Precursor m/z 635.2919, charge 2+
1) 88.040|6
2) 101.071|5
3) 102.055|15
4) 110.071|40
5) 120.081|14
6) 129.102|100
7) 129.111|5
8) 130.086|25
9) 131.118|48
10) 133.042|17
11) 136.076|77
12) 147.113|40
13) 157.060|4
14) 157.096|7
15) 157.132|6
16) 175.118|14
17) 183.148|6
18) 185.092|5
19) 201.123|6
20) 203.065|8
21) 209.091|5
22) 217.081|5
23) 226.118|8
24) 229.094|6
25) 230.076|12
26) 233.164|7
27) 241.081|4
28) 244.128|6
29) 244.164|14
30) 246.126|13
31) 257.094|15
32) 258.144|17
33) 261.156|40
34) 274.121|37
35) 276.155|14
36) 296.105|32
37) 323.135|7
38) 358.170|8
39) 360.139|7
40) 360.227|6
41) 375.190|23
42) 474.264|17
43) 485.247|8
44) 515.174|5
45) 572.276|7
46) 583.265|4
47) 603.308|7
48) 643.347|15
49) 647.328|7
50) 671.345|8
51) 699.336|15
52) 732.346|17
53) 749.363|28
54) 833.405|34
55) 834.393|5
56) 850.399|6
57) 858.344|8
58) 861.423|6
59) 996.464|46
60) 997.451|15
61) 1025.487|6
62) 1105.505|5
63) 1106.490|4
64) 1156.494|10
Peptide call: IC(+57.02)YTEEVNNK, 99%
PTMs: carbamidomethylation on C2
Elemental formula: C53H84N14O20S
Error: -1.1 ppm
Bond coverage: 8 of 9
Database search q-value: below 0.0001
Organism: Mytilus edulis
Precursor neutral mass: 1268.569 Da
Order taken from the database: V7-N8
Interpreted peaks:
147.113 → y1 +K
261.156 → y2 +N
474.264 → y4 +VN
603.308 → y5 +E
732.346 → y6 +E
833.405 → y7 +T
996.464 → y8 +Y
1156.494 → y9 +C(+57.02)
274.121 → b2 +IC(+57.02)
129.102 → y1-18
130.086 → y1-17
244.128 → y2-17
358.170 → y3-17
246.126 → a2
360.139 → int TEE
102.055 → immonium E
133.042 → immonium C(cam)
136.076 → immonium Y

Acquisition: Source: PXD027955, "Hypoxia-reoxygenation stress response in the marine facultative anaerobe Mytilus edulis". The specimen is from Mytilus edulis. Experimental condition: material: digestive gland mitochondria; extract: phosphoprotein enrichment; treatment: normoxic control. Digest: trypsin. Spectra from Q Exactive.